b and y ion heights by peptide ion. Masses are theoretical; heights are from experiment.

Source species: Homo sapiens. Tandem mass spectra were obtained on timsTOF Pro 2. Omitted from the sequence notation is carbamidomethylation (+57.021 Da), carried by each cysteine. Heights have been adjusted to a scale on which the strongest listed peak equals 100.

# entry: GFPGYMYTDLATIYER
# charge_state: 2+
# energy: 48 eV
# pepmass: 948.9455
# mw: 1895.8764
1. '467.225': 100 [y3]
2. '681.357': 83 [y5]
3. '752.394': 81 [y6]
4. '865.478': 88 [y7]
5. '980.505': 38 [y8]
6. '1032.413': 70 [b9]
7. '1081.552': 83 [y9]
8. '1244.616': 45 [y10]
9. '1375.656': 73 [y11]
10. '1538.720': 69 [y12]
11. '1595.741': 25 [y13]
END

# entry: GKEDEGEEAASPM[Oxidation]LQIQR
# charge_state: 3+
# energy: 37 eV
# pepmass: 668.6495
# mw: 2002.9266
1. '315.166': 43 [b3]
2. '416.262': 63 [y3]
3. '430.193': 40 [b4]
4. '437.675': 47 [b8^2+]
5. '451.250': 100 [y7^2+]
6. '494.766': 60 [y8^2+]
7. '530.284': 64 [y9^2+]
8. '544.320': 35 [y4]
9. '559.236': 44 [b5]
10. '616.257': 35 [b6]
11. '657.404': 63 [y5]
12. '674.272': 32 [b13^2+]
13. '745.300': 16 [b7]
14. '804.440': 53 [y6]
15. '874.342': 24 [b8]
16. '901.492': 93 [y7]
17. '945.380': 55 [b9]
18. '988.524': 31 [y8]
19. '1016.417': 51 [b10]
20. '1059.562': 31 [y9]
21. '1103.449': 52 [b11]
END

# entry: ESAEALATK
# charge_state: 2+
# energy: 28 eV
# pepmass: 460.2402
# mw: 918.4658
1. '319.198': 25 [y3]
2. '488.199': 37 [b5]
3. '503.319': 100 [y5]
4. '632.361': 38 [y6]
5. '703.398': 55 [y7]
6. '790.430': 43 [y8]
END

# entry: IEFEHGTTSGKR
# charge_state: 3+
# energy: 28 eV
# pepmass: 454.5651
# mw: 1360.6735
1. '422.225': 55 [y8^2+]
2. '548.315': 76 [y5]
3. '560.281': 100 [y10^2+]
4. '624.802': 44 [y11^2+]
5. '649.363': 32 [y6]
6. '706.384': 39 [y7]
7. '972.486': 37 [y9]
8. '1187.569': 18 [b11]
END

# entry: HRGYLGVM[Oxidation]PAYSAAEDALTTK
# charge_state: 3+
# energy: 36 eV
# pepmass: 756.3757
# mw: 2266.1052
1. '349.208': 23 [y3]
2. '392.217': 33 [b7^2+]
3. '424.722': 67 [y8^2+]
4. '462.292': 28 [y4]
5. '465.734': 100 [b8^2+]
6. '514.252': 56 [b4]
7. '514.261': 34 [b9^2+]
8. '533.329': 37 [y5]
9. '549.779': 90 [b10^2+]
10. '585.288': 50 [y11^2+]
11. '627.336': 58 [b5]
12. '631.311': 80 [b11^2+]
13. '648.356': 31 [y6]
14. '669.333': 40 [y13^2+]
15. '674.827': 34 [b12^2+]
16. '684.358': 25 [b6]
17. '710.346': 43 [b13^2+]
18. '742.851': 61 [y14^2+]
19. '745.864': 43 [b14^2+]
20. '777.399': 42 [y7]
21. '783.426': 22 [b7]
22. '848.436': 37 [y8]
23. '919.473': 32 [y9]
24. '930.461': 39 [b8]
25. '959.959': 33 [b18^2+]
26. '1006.505': 55 [y10]
27. '1065.530': 28 [y20^2+]
28. '1169.568': 18 [y11]
29. '1240.606': 24 [y12]
30. '1337.658': 40 [y13]
END

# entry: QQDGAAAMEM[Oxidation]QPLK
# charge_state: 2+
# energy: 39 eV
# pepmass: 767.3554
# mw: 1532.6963
1. '257.124': 36 [b2]
2. '357.250': 87 [y3]
3. '372.151': 47 [b3]
4. '429.173': 51 [b4]
5. '485.308': 56 [y4]
6. '500.210': 57 [b5]
7. '571.247': 78 [b6]
8. '632.344': 45 [y5]
9. '761.386': 42 [y6]
10. '773.325': 37 [b8]
11. '892.427': 100 [y7]
12. '963.464': 68 [y8]
13. '1034.501': 51 [y9]
14. '1049.403': 34 [b10]
15. '1105.538': 63 [y10]
16. '1162.559': 47 [y11]
17. '1277.586': 36 [y12]
18. '1405.645': 31 [y13]
END

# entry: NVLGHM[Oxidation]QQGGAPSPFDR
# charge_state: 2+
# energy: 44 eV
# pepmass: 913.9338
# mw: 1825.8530
1. '327.203': 10 [b3]
2. '521.283': 85 [b5]
3. '534.267': 60 [y4]
4. '718.352': 100 [y6]
5. '789.389': 40 [y7]
6. '903.432': 33 [y9]
7. '1031.490': 70 [y10]
8. '1109.516': 83 [b11]
9. '1159.549': 42 [y11]
10. '1306.584': 60 [y12]
11. '1500.665': 28 [y14]
END

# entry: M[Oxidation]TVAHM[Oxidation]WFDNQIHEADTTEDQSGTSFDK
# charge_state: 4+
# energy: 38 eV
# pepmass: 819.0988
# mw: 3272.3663
1. '262.140': 73 [y2]
2. '409.208': 77 [y3]
3. '419.196': 64 [b4]
4. '492.717': 54 [y9^2+]
5. '556.255': 46 [b5]
6. '597.288': 66 [y5]
7. '654.309': 54 [y6]
8. '741.341': 99 [y7]
9. '815.839': 100 [y15^2+]
10. '822.358': 50 [b13^2+]
11. '869.400': 30 [y8]
12. '886.880': 48 [b14^2+]
13. '922.398': 37 [b15^2+]
14. '984.427': 46 [y9]
15. '1030.435': 90 [b17^2+]
16. '1113.469': 44 [y10]
17. '1119.475': 23 [y20^2+]
18. '1145.481': 36 [b19^2+]
19. '1202.994': 41 [b20^2+]
20. '1393.566': 83 [b11]
21. '1506.650': 34 [b12]
END

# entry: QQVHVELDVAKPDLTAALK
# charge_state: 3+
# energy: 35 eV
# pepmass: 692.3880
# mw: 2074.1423
1. '402.271': 19 [y4]
2. '414.745': 63 [y8^2+]
3. '475.241': 22 [b8^2+]
4. '478.792': 86 [y9^2+]
5. '503.319': 36 [y5]
6. '514.311': 29 [y10^2+]
7. '560.293': 37 [b10^2+]
8. '563.845': 61 [y11^2+]
9. '592.320': 34 [b5]
10. '616.403': 34 [y6]
11. '721.363': 25 [b6]
12. '730.381': 49 [b13^2+]
13. '731.430': 5 [y7]
14. '742.422': 12 [y14^2+]
15. '791.956': 100 [y15^2+]
16. '828.483': 43 [y8]
17. '834.447': 27 [b7]
18. '860.486': 47 [y16^2+]
19. '908.484': 52 [b17^2+]
20. '910.020': 35 [y17^2+]
21. '949.474': 38 [b8]
22. '956.578': 28 [y9]
23. '1027.615': 35 [y10]
24. '1048.542': 31 [b9]
25. '1119.579': 55 [b10]
26. '1126.683': 13 [y11]
27. '1247.674': 33 [b11]
28. '1483.837': 26 [y14]
END

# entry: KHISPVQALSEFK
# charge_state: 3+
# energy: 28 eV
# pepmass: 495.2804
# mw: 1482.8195
1. '294.181': 34 [y2]
2. '331.703': 50 [b6^2+]
3. '379.245': 48 [b3]
4. '395.732': 62 [b7^2+]
5. '411.721': 90 [y7^2+]
6. '423.224': 30 [y3]
7. '431.251': 41 [b8^2+]
8. '466.277': 61 [b4]
9. '509.782': 48 [y9^2+]
10. '510.256': 52 [y4]
11. '563.330': 33 [b5]
12. '623.340': 28 [y5]
13. '662.398': 46 [b6]
14. '694.377': 55 [y6]
15. '790.457': 33 [b7]
16. '822.436': 100 [y7]
17. '861.494': 34 [b8]
18. '921.504': 32 [y8]
19. '1018.557': 37 [y9]
END

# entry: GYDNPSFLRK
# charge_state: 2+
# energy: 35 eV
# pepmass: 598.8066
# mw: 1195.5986
1. '221.092': 32 [b2]
2. '336.119': 45 [b3]
3. '450.162': 45 [b4]
4. '563.366': 51 [y4]
5. '650.398': 32 [y5]
6. '747.451': 100 [y6]
7. '861.494': 48 [y7]
8. '976.521': 45 [y8]
END

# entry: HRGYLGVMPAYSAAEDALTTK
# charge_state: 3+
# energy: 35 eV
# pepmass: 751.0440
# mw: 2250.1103
1. '349.208': 31 [y3]
2. '392.217': 22 [b7^2+]
3. '457.737': 25 [b8^2+]
4. '460.240': 28 [y9^2+]
5. '503.756': 25 [y10^2+]
6. '506.263': 22 [b9^2+]
7. '541.782': 25 [b10^2+]
8. '585.288': 43 [y11^2+]
9. '623.313': 30 [b11^2+]
10. '627.336': 27 [b5]
11. '648.356': 7 [y6]
12. '666.830': 33 [b12^2+]
13. '669.333': 100 [y13^2+]
14. '684.358': 25 [b6]
15. '702.348': 14 [b13^2+]
16. '734.853': 24 [y14^2+]
17. '737.867': 16 [b14^2+]
18. '777.399': 20 [y7]
19. '783.426': 17 [b7]
20. '802.388': 22 [b15^2+]
21. '848.436': 27 [y8]
22. '895.420': 25 [b17^2+]
23. '914.466': 60 [b8]
24. '919.473': 35 [y9]
25. '951.962': 16 [b18^2+]
26. '1002.486': 14 [b19^2+]
27. '1006.505': 22 [y10]
28. '1082.556': 17 [b10]
29. '1169.568': 8 [y11]
30. '1240.606': 6 [y12]
31. '1245.620': 14 [b11]
32. '1337.658': 15 [y13]
33. '1403.689': 13 [b13]
34. '1468.699': 6 [y14]
END